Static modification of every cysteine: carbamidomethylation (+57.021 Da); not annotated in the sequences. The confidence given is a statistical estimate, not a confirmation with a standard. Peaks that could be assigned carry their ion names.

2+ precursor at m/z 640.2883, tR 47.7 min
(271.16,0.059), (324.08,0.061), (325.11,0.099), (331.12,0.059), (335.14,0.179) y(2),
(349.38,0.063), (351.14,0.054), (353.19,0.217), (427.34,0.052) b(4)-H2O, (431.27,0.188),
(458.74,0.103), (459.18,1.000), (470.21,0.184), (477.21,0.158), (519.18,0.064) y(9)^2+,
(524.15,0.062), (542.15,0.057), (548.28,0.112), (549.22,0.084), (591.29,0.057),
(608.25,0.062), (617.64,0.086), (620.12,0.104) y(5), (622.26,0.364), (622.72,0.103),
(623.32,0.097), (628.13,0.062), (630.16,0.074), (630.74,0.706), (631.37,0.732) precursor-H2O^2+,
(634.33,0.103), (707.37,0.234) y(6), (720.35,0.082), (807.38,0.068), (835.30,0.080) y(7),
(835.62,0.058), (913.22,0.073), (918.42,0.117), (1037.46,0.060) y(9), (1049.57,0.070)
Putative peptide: ELAMQSDAVCR
Posterior probability: 98%
Close rivals: -
Modifications: only the fixed ones; Monoisotopic mass: 1278.5697 Da; Precursor error: -5.9 ppm; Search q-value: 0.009; Protein's organism: Prymnesium parvum; Precursor neutral mass: 1278.562 Da; Order not shown by the fragments: E1-L2, A3-M4, D7-V9, C10-R11

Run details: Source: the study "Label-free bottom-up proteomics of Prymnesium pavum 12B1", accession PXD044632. The sample was obtained from Prymnesium parvum. Recorded for this sample: strain: 12B1; material: lyophilized cell pellet; extract: tryptic peptides (urea/SDS lysate). Enzyme used for proteolysis: trypsin. Fragment spectra were generated by CID and measured on Orbitrap Fusion. The fragment scans are low resolution (about ±0.5 m/z).